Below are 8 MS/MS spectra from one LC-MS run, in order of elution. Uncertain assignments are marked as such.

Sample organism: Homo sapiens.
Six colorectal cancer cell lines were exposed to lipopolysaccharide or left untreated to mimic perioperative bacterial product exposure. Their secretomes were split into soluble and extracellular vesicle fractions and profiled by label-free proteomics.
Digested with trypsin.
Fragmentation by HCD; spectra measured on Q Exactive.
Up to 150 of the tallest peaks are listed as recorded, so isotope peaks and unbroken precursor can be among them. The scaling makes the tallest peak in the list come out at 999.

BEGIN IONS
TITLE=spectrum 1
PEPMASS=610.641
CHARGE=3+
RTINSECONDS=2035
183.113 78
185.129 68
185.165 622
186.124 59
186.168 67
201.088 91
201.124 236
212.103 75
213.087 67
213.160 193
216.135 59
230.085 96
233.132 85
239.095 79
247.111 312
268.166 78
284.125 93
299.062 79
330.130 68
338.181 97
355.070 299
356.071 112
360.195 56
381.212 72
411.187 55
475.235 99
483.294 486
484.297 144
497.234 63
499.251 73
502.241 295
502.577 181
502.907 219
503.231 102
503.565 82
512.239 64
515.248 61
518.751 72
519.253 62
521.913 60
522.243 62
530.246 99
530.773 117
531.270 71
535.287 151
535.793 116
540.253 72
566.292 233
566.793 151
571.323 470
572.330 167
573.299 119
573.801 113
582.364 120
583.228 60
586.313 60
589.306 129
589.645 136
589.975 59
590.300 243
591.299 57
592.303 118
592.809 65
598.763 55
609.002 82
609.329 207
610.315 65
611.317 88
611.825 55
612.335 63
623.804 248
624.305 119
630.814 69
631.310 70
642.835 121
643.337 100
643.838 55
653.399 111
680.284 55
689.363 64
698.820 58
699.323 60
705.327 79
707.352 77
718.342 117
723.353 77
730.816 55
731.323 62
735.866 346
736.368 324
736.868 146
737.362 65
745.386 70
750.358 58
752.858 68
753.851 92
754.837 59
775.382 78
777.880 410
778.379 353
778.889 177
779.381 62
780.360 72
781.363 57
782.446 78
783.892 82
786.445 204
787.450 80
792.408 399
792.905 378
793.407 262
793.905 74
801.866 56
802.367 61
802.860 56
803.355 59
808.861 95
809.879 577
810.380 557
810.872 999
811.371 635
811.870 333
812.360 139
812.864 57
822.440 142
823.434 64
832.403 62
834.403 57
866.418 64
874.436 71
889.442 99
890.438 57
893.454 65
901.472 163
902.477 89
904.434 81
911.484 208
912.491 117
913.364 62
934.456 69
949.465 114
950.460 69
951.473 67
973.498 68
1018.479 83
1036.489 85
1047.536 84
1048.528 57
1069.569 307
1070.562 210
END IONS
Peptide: VM[+15.9949]LGETNPADSKPGT[+27.9949]IR
P(correct): 80%
Annotation: 183.113 -> b2-CH4SO | 247.111 -> b2 | 284.125 -> int(PAD) | 360.195 -> b3 | 499.251 -> int(PADSK) | 535.287 -> y10 2+ | 535.793 -> y10 2+ 13C | 571.323 -> y5 | 572.330 -> y5 13C | 589.306 -> p-CH4SO 3+ | 589.645 -> p-CH4SO 3+ 13C | 589.975 -> p-CH4SO 3+ 13C2 | 592.303 -> y11 2+ | 592.809 -> y11 2+ 13C | 642.835 -> y12 2+ | 643.337 -> y12 2+ 13C | 643.838 -> y12 2+ 13C2 | 698.820 -> b14-NH3 2+ | 699.323 -> b14-NH3 2+ 13C | 707.352 -> y13 2+ | 735.866 -> y14 2+ | 736.368 -> y14 2+ 13C | 736.868 -> y14 2+ 13C2 | 783.892 -> y15-NH3 2+ | 786.445 -> y7 | 787.450 -> y7 13C | 792.408 -> y15 2+ | 792.905 -> y15 2+ 13C | 793.407 -> y15 2+ 13C2 | 793.905 -> y15 2+ 13C3 | 901.472 -> y8 | 902.477 -> y8 13C | 1069.569 -> y10

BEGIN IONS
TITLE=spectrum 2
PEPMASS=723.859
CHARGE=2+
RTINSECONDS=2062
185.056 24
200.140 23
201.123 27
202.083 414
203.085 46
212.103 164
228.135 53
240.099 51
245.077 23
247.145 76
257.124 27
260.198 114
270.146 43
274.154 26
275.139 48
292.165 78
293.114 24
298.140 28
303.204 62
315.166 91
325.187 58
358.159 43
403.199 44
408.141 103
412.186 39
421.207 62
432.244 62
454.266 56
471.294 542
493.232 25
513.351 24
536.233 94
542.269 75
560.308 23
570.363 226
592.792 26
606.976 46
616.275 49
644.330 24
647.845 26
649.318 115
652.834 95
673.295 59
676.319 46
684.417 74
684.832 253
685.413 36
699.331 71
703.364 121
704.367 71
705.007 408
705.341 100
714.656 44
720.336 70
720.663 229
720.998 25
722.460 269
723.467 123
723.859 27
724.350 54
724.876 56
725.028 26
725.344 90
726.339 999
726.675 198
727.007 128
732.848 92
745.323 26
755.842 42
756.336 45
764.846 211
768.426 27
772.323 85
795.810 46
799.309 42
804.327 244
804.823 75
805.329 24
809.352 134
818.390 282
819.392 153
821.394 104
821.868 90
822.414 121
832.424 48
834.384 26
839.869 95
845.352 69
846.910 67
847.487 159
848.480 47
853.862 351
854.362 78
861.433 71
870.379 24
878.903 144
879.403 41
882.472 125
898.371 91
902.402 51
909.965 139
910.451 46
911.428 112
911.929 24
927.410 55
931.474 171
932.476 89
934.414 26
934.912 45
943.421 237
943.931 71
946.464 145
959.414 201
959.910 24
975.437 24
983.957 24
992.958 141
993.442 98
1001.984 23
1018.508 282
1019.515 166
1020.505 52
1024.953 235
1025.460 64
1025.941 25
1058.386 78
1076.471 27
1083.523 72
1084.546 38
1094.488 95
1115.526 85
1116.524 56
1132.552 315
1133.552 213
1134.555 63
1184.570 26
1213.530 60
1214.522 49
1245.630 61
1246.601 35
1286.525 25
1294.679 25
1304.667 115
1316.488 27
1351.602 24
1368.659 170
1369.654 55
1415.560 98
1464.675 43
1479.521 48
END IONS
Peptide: SNLNSLDE[+14.0157]QEGVK
P(correct): 85%
Mods: methylation on E8; Matched intensity: 27%; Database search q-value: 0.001
Annotation: 185.056 -> b2-NH3 | 202.083 -> b2 | 203.085 -> b2 13C | 298.140 -> b3-NH3 | 303.204 -> y3 | 315.166 -> b3 | 412.186 -> b4-NH3 | 432.244 -> y4 | 560.308 -> y5 | 703.364 -> y6 | 704.367 -> y6 13C | 723.859 -> p 2+ | 726.339 -> b7-H2O | 818.390 -> y7 | 819.392 -> y7 13C | 870.379 -> b8-NH3 | 931.474 -> y8 | 932.476 -> y8 13C | 1018.508 -> y9 | 1019.515 -> y9 13C | 1115.526 -> y10-NH3 | 1116.524 -> y10-NH3 13C | 1132.552 -> y10 | 1133.552 -> y10 13C | 1134.555 -> y10 13C2 | 1245.630 -> y11

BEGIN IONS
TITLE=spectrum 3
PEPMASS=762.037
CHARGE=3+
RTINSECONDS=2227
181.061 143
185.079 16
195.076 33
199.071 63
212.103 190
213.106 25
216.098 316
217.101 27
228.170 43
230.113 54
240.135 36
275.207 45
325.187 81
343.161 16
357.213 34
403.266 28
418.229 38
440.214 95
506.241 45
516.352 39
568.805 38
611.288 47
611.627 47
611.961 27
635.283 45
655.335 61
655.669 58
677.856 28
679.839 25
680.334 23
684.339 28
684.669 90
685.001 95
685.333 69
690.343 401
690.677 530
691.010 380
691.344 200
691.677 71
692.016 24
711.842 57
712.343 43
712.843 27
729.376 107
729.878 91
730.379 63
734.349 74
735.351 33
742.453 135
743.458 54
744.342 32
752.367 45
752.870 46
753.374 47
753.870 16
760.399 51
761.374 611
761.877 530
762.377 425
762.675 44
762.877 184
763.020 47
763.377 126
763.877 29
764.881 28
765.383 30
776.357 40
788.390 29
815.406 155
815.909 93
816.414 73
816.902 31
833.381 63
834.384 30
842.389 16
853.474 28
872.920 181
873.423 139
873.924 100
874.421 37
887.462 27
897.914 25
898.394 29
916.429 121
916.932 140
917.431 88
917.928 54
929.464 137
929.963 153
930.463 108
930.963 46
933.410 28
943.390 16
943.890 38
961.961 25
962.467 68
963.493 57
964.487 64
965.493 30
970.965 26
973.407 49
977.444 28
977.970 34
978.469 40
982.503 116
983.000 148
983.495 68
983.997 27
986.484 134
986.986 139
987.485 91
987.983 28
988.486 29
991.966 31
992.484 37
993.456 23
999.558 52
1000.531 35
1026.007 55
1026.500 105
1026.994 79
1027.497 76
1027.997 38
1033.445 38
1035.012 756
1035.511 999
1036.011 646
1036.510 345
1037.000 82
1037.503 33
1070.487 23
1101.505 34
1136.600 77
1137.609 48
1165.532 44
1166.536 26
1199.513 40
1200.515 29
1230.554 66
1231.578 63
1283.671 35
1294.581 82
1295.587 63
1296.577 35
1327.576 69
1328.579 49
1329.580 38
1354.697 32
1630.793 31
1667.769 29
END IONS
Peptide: SQPNLDTC[+71.0371]AFHEQPELQKK
P(correct): 70%
Annotation: 199.071 -> b2-NH3 | 212.103 -> int(PN) | 213.106 -> int(PN) 13C | 216.098 -> b2 | 217.101 -> b2 13C | 275.207 -> y2 | 325.187 -> int(PNL) | 343.161 -> int(NLD) | 403.266 -> y3 | 440.214 -> int(PNLD) | 516.352 -> y4 | 568.805 -> y9 2+ | 677.856 -> y11 2+ | 690.343 -> y17 3+ | 690.677 -> y17 3+ 13C | 691.010 -> y17 3+ 13C2 | 691.344 -> y17 3+ 13C3 | 742.453 -> y6 | 743.458 -> y6 13C | 815.406 -> y13 2+ | 815.909 -> y13 2+ 13C | 816.414 -> y13 2+ 13C2 | 853.474 -> y7-NH3 | 872.920 -> y14 2+ | 873.423 -> y14 2+ 13C | 873.924 -> y14 2+ 13C2 | 874.421 -> y14 2+ 13C3 | 929.464 -> y15 2+ | 929.963 -> y15 2+ 13C | 930.463 -> y15 2+ 13C2 | 930.963 -> y15 2+ 13C3 | 977.970 -> y16-NH3 2+ | 978.469 -> y16-NH3 2+ 13C | 986.484 -> y16 2+ | 986.986 -> y16 2+ 13C | 987.485 -> y16 2+ 13C2 | 987.983 -> y16 2+ 13C3 | 999.558 -> y8 | 1026.007 -> y17-H2O 2+ | 1026.500 -> y17-NH3 2+ | 1026.994 -> y17-NH3 2+ 13C | 1027.497 -> y17-NH3 2+ 13C2 | 1027.997 -> y17-NH3 2+ 13C3 | 1035.012 -> y17 2+ | 1035.511 -> y17 2+ 13C | 1036.011 -> y17 2+ 13C2 | 1036.510 -> y17 2+ 13C3 | 1136.600 -> y9 | 1137.609 -> y9 13C | 1283.671 -> y10 | 1354.697 -> y11

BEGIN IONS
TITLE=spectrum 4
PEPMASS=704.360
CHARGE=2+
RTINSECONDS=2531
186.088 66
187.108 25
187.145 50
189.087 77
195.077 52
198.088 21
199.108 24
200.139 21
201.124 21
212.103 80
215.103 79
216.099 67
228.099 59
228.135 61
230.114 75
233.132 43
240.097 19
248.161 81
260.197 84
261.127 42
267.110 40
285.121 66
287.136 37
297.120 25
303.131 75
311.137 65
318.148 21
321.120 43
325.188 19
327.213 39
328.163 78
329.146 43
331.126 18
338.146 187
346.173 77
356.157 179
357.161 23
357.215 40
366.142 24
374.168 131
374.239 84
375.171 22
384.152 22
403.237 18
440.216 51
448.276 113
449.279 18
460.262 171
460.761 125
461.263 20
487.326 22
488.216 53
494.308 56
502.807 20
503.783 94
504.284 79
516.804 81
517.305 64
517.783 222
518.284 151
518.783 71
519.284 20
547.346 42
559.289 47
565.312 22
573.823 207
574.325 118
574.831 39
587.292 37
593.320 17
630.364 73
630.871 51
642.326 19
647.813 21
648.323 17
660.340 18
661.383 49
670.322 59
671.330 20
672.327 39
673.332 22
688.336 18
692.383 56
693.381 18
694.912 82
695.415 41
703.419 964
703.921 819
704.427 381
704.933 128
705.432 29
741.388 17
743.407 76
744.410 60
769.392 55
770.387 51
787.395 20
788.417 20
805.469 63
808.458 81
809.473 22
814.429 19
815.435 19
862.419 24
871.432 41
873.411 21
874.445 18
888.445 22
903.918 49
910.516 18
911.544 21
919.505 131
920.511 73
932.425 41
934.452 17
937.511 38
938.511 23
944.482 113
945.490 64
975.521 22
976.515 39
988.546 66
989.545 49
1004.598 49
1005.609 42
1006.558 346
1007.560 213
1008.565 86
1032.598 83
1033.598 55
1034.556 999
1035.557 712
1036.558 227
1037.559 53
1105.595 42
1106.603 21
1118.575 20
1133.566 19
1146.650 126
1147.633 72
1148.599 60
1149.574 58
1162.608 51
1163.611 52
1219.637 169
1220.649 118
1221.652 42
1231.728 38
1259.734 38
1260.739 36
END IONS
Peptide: STGGAPT[+27.9949]FNVTVTK
P(correct): 90%
Mods: formylation on T7; Matched intensity: 35%; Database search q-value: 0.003
Annotation: 186.088 -> int(GGA) | 189.087 -> b2 | 198.088 -> int(TGG-H2O) | 216.099 -> int(TGG) | 228.099 -> b3-H2O | 248.161 -> y2 | 285.121 -> b4-H2O | 287.136 -> int(TGGA) | 303.131 -> b4 | 346.173 -> a5 | 356.157 -> b5-H2O | 357.161 -> b5-H2O 13C | 374.168 -> b5 | 375.171 -> b5 13C | 448.276 -> y4 | 449.279 -> y4 13C | 488.216 -> int(PT[+27.9949]FN) | 517.783 -> y9 2+ | 518.284 -> y9 2+ 13C | 518.783 -> y9 2+ 13C2 | 519.284 -> y9 2+ 13C3 | 547.346 -> y5 | 661.383 -> y6 | 688.336 -> int(PT[+27.9949]FNVT) | 808.458 -> y7 | 937.511 -> y8 | 938.511 -> y8 13C | 1034.556 -> y9 | 1035.557 -> y9 13C | 1036.558 -> y9 13C2 | 1037.559 -> y9 13C3 | 1105.595 -> y10 | 1106.603 -> y10 13C | 1162.608 -> y11 | 1163.611 -> y11 13C | 1219.637 -> y12 | 1220.649 -> y12 13C | 1221.652 -> y12 13C2

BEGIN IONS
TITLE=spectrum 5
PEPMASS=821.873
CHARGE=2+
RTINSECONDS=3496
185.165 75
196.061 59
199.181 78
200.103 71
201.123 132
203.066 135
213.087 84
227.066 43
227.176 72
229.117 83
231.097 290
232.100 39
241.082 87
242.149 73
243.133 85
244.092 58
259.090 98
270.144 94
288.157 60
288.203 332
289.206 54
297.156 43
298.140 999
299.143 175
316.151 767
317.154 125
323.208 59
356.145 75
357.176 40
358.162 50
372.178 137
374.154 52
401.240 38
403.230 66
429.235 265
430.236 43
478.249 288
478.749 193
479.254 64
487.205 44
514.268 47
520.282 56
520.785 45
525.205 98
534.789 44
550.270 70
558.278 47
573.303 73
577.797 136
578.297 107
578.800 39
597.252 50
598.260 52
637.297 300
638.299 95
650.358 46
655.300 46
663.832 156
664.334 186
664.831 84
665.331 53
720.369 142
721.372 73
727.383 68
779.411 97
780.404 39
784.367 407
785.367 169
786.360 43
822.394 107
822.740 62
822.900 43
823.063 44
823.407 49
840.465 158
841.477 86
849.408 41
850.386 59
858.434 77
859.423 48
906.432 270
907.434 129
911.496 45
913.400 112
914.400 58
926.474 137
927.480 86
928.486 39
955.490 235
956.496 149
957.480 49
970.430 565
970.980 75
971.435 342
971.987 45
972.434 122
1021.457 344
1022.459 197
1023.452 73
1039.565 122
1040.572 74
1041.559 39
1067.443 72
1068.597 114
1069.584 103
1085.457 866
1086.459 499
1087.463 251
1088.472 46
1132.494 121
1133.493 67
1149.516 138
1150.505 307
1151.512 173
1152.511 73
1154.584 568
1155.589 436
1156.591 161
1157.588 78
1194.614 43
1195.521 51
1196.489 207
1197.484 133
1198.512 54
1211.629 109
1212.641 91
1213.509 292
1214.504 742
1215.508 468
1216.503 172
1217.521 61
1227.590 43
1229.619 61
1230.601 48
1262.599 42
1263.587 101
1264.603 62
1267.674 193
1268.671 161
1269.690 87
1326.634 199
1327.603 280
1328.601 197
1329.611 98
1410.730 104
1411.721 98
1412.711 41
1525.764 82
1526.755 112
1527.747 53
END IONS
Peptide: DSLLQ[+0.9840]DGEFSM[+15.9949]DLR
P(correct): 90%
Not ruled out: DSLLQDGEFSM[+15.9949]DLR as its M+1 isotope - 10%
A deamidated peptide is hard to tell from a heavier isotope of the unmodified one.
Mods: deamidation on Q5 and oxidation on M11; Matched intensity: 53%; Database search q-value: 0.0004
Annotation for the leading candidate: 199.181 -> int(LL-CO) | 201.123 -> int(SL) | 203.066 -> b2 | 227.176 -> int(LL) | 229.117 -> int(DL) | 243.133 -> int(LQ[+0.9840]) | 288.157 -> a3 | 288.203 -> y2 | 289.206 -> y2 13C | 298.140 -> b3-H2O | 299.143 -> b3-H2O 13C | 316.151 -> b3 | 317.154 -> b3 13C | 358.162 -> int(LQ[+0.9840]D) | 401.240 -> a4 | 403.230 -> y3 | 429.235 -> b4 | 430.236 -> b4 13C | 550.270 -> y4 | 558.278 -> b5 | 573.303 -> y5-CH4SO | 637.297 -> y5 | 638.299 -> y5 13C | 655.300 -> b6-H2O | 720.369 -> y6-CH4SO | 721.372 -> y6-CH4SO 13C | 784.367 -> y6 | 785.367 -> y6 13C | 849.408 -> y7-CH4SO | 906.432 -> y8-CH4SO | 907.434 -> y8-CH4SO 13C | 970.430 -> y8 | 971.435 -> y8 13C | 972.434 -> y8 13C2 | 1021.457 -> y9-CH4SO | 1022.459 -> y9-CH4SO 13C | 1067.443 -> y9-H2O | 1085.457 -> y9 | 1086.459 -> y9 13C | 1087.463 -> y9 13C2 | 1088.472 -> y9 13C3 | 1150.505 -> y10-CH4SO | 1151.512 -> y10-CH4SO 13C | 1152.511 -> y10-CH4SO 13C2 | 1196.489 -> y10-H2O | 1197.484 -> y10-H2O 13C | 1214.504 -> y10 | 1215.508 -> y10 13C | 1216.503 -> y10 13C2 | 1263.587 -> y11-CH4SO

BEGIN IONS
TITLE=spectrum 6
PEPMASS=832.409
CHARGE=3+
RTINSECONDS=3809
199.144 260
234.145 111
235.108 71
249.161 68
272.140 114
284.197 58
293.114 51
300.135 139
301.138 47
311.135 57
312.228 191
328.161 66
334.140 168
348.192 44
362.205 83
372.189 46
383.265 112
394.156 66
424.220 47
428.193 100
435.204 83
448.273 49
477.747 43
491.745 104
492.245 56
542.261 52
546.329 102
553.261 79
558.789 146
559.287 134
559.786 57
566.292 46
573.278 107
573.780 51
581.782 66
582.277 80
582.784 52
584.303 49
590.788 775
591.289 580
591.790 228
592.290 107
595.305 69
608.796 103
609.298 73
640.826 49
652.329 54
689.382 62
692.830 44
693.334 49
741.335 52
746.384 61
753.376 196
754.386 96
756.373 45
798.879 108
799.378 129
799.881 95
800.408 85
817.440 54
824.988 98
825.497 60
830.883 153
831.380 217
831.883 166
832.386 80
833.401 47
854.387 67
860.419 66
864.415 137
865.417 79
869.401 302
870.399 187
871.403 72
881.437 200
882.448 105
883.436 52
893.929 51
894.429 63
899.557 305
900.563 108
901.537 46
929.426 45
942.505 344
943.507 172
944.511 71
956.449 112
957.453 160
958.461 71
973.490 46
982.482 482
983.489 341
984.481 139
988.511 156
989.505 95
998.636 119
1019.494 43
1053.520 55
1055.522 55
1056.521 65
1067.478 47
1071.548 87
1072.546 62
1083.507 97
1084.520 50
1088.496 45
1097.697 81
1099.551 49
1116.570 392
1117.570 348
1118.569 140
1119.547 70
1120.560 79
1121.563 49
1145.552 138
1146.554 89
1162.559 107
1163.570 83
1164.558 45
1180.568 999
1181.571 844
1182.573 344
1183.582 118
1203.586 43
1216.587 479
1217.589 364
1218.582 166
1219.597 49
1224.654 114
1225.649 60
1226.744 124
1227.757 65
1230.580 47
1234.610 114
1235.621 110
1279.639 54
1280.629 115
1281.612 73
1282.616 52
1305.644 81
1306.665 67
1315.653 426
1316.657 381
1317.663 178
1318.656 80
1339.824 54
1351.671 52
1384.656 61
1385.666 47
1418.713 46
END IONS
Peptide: KAFC[+57.0215]SFQIYAVPW[+15.9949]QGTM[+15.9949]TLSK
P(correct): 90%
Mods: carbamidomethylation on C4, oxidation on W13 and oxidation on M17; Matched intensity: 63%; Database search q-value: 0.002
Annotation: 234.145 -> y2 | 235.108 -> int(SF) | 272.140 -> int(PW[+15.9949]-CO) | 300.135 -> int(PW[+15.9949]) | 301.138 -> int(PW[+15.9949]) 13C | 348.192 -> int(IYA) | 428.193 -> int(PW[+15.9949]Q) | 435.204 -> b7 2+ | 448.273 -> y4 | 491.745 -> b8 2+ | 492.245 -> b8 2+ 13C | 542.261 -> y9 2+ | 558.789 -> y10-CH4SO 2+ | 559.287 -> y10-CH4SO 2+ 13C | 559.786 -> y10-CH4SO 2+ 13C2 | 573.278 -> b9 2+ | 573.780 -> b9 2+ 13C | 581.782 -> y10-H2O 2+ | 582.277 -> y10-NH3 2+ | 582.784 -> y10-NH3 2+ 13C | 590.788 -> y10 2+ | 591.289 -> y10 2+ 13C | 591.790 -> y10 2+ 13C2 | 592.290 -> y10 2+ 13C3 | 595.305 -> y5 | 608.796 -> b10 2+ | 609.298 -> b10 2+ 13C | 689.382 -> y7-CH4SO | 741.335 -> b6 | 753.376 -> y7 | 754.386 -> y7 13C | 798.879 -> b13-H2O 2+ | 799.378 -> b13-NH3 2+ | 799.881 -> b13-NH3 2+ 13C | 817.440 -> y8-CH4SO | 864.415 -> y8-NH3 | 865.417 -> y8-NH3 13C | 869.401 -> b7 | 870.399 -> b7 13C | 871.403 -> b7 13C2 | 881.437 -> y8 | 882.448 -> y8 13C | 982.482 -> b8 | 983.489 -> b8 13C | 1083.507 -> y9 | 1084.520 -> y9 13C | 1116.570 -> y10-CH4SO | 1117.570 -> y10-CH4SO 13C | 1118.569 -> y10-CH4SO 13C2 | 1145.552 -> b9 | 1146.554 -> b9 13C | 1162.559 -> y10-H2O | 1163.570 -> y10-H2O 13C | 1180.568 -> y10 | 1181.571 -> y10 13C | 1182.573 -> y10 13C2 | 1183.582 -> y10 13C3 | 1216.587 -> b10 | 1217.589 -> b10 13C | 1218.582 -> b10 13C2 | 1279.639 -> y11 | 1315.653 -> b11 | 1316.657 -> b11 13C | 1317.663 -> b11 13C2 | 1318.656 -> b11 13C3

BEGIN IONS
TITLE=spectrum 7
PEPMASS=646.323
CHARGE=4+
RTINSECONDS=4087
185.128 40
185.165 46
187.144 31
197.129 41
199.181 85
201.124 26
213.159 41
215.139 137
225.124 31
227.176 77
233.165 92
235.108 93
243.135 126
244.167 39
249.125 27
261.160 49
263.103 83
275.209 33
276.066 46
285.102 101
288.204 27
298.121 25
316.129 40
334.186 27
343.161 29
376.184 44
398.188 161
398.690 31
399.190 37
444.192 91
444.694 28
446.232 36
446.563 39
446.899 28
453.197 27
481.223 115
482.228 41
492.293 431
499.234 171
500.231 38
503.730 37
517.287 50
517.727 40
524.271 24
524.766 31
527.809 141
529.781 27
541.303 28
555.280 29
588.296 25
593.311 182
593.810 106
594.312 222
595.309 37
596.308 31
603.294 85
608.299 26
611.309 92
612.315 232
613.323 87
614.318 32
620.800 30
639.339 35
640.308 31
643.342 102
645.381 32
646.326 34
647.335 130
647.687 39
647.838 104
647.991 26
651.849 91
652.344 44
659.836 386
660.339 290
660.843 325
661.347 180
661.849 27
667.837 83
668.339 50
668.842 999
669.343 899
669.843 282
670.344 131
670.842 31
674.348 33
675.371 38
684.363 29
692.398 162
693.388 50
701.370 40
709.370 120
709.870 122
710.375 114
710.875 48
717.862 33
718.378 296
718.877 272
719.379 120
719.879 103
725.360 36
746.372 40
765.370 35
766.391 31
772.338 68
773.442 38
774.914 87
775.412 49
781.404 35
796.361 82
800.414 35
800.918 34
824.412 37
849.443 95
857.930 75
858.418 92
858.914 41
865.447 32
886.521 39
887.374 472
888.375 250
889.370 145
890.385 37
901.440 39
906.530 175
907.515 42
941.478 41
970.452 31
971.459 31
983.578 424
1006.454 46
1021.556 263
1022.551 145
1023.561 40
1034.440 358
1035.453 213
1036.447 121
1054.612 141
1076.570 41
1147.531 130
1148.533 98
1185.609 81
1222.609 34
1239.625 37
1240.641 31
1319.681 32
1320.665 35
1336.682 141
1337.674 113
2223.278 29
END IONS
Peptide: M[+15.9949]HITLC[+57.0215]DFIVPW[+31.9898]DTLSTTQKK
P(correct): 90%
Mods: oxidation on M1, carbamidomethylation on C6 and dioxidation on W12; Matched intensity: 66%; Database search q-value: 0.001
Annotation: 185.165 -> int(IV-CO) | 187.144 -> int(IT-CO) | 197.129 -> int(VP) | 201.124 -> int(LS) | 213.159 -> int(IV) | 215.139 -> int(IT) | 233.165 -> int(FI-CO) | 235.108 -> int(DF-CO) | 261.160 -> int(FI) | 263.103 -> int(DF) | 275.209 -> y2 | 276.066 -> int(C[+57.0215]D) | 285.102 -> b2 | 316.129 -> int(PW[+31.9898]) | 334.186 -> b3-CH4SO | 398.188 -> b3 | 399.190 -> b3 13C | 444.192 -> b7 2+ | 444.694 -> b7 2+ 13C | 446.232 -> y11 3+ | 446.563 -> y11 3+ 13C | 446.899 -> y11 3+ 13C2 | 481.223 -> b4-H2O | 482.228 -> b4-H2O 13C | 499.234 -> b4 | 517.727 -> b8 2+ | 594.312 -> b5-H2O | 611.309 -> y10-H2O 2+ | 612.315 -> b5 | 613.323 -> b5 13C | 646.326 -> p 4+ | 659.836 -> y11-H2O 2+ | 660.339 -> y11-H2O 2+ 13C | 660.843 -> y11-H2O 2+ 13C2 | 661.347 -> y11-H2O 2+ 13C3 | 668.842 -> y11 2+ | 669.343 -> y11 2+ 13C | 669.843 -> y11 2+ 13C2 | 670.344 -> y11 2+ 13C3 | 675.371 -> y6-NH3 | 692.398 -> y6 | 709.370 -> y12-H2O 2+ | 709.870 -> y12-NH3 2+ | 710.375 -> y12-NH3 2+ 13C | 710.875 -> y12-NH3 2+ 13C2 | 718.378 -> y12 2+ | 718.877 -> y12 2+ 13C | 719.379 -> y12 2+ 13C2 | 719.879 -> y12 2+ 13C3 | 774.914 -> y13 2+ | 775.412 -> y13 2+ 13C | 887.374 -> b7 | 888.375 -> b7 13C | 906.530 -> y8 | 970.452 -> b8-CH4SO | 971.459 -> b8-CH4SO 13C | 1006.454 -> a8 | 1021.556 -> y9 | 1034.440 -> b8 | 1035.453 -> b8 13C | 1036.447 -> b8 13C2 | 1147.531 -> b9 | 1148.533 -> b9 13C | 1222.609 -> y10-NH3 | 1239.625 -> y10 | 1336.682 -> y11 | 1337.674 -> y11 13C

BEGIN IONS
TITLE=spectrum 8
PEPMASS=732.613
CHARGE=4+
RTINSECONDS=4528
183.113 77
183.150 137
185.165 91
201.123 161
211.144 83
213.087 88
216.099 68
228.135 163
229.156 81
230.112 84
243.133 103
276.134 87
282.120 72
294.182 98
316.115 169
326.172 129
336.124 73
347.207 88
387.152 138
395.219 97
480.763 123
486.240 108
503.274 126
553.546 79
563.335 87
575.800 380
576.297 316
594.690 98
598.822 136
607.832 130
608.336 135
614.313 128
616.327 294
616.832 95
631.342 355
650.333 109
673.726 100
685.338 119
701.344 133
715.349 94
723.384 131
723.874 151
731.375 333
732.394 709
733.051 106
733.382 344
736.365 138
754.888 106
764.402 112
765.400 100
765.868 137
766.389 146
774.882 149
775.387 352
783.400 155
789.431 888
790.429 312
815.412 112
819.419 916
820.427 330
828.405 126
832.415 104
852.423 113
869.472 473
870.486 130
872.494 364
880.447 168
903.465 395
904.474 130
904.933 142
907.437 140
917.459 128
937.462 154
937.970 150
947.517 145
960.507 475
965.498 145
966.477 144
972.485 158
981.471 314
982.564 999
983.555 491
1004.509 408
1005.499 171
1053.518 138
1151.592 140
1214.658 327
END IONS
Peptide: VGAFQFSSTPHLEFPLDSFSTQQEVK as its M+1 isotope
P(correct): 90%
Mods: none; Matched intensity: 23%; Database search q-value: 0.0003
Annotation: 228.135 -> b3 | 229.156 -> y2-NH3 | 276.134 -> int(GAF) | 326.172 -> int(PLD) | 486.240 -> b5-NH3 | 503.274 -> y4 | 614.313 -> y5-NH3 | 631.342 -> y5 | 650.333 -> b6 | 701.344 -> b13 2+ | 715.349 -> y6-NH3 | 765.868 -> b14-H2O 2+ | 774.882 -> b14 2+ | 775.387 -> b14 2+ 13C | 819.419 -> y7 | 820.427 -> y7 13C | 907.437 -> b9-H2O | 937.462 -> b17 2+ | 937.970 -> b17 2+ 13C | 966.477 -> y8 | 1053.518 -> y9